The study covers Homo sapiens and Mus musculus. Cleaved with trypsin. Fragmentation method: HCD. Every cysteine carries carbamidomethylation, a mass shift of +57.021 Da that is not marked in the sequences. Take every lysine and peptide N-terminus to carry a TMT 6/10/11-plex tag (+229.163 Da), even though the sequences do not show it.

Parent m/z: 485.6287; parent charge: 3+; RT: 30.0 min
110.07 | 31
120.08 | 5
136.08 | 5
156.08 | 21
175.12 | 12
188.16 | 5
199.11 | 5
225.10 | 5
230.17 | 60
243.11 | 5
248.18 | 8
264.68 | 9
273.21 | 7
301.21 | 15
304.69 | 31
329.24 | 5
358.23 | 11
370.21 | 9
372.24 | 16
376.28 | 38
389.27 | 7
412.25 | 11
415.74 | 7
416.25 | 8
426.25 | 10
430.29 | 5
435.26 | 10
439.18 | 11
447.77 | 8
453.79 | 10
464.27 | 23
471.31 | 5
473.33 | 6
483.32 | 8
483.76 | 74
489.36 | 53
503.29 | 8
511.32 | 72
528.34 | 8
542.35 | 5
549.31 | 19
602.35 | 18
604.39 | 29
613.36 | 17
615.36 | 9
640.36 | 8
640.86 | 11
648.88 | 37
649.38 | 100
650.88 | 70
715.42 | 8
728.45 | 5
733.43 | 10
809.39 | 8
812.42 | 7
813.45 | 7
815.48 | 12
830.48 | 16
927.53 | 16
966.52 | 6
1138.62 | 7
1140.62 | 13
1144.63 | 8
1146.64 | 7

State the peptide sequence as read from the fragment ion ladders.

From precursor m/z 485.6287 and charge 3+, the neutral mass comes to 1453.864 Da.

We read the y series from the C-terminus, starting from water plus a proton (19.018):
y1 376.28: +357.26 = K(+229.16)
y2 489.36: +113.08 = L/I
y3 604.39: +115.03 = D
y4 733.43: +129.04 = E
y5 830.48: +97.05 = P
y6 927.53: +97.05 = P
Mass difference, last y ion to MH+: 527.34 = a gap, not read here

Take a proton (1.007) as the start and read the b series from the N-terminus:
b1 301.21: +300.20 = A with the terminal +229.16
b2 372.24: +71.03 = A
b3 528.34: +156.10 = R
b? 966.52: +438.18 = a gap, not read here
Last b ion to whole peptide (MH+, less water): 470.34 = a mass that would fit K(+229.16) + L/I

The match is the peptide AARPPEDLK. Its calculated mass is 1453.866 Da. The ladders do not distinguish L from I.

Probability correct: 99%
Fragment ions: 483.76 -> b7++, 511.32 -> b3-NH3, 230.17 -> tag ion, 489.36 -> y2, 376.28 -> y1, 304.69 -> b4-NH3++, 604.39 -> y3, 464.27 -> y6++, 927.53 -> y6, 830.48 -> y5, 372.24 -> b2, 301.21 -> b1, 439.18 -> internal-PPED, 426.25 -> b6++, 733.43 -> y4, 264.68 -> b3++, 528.34 -> b3, 715.42 -> y4-H2O, 273.21 -> a1, 415.74 -> y5++, 813.45 -> y5-NH3, 966.52 -> b7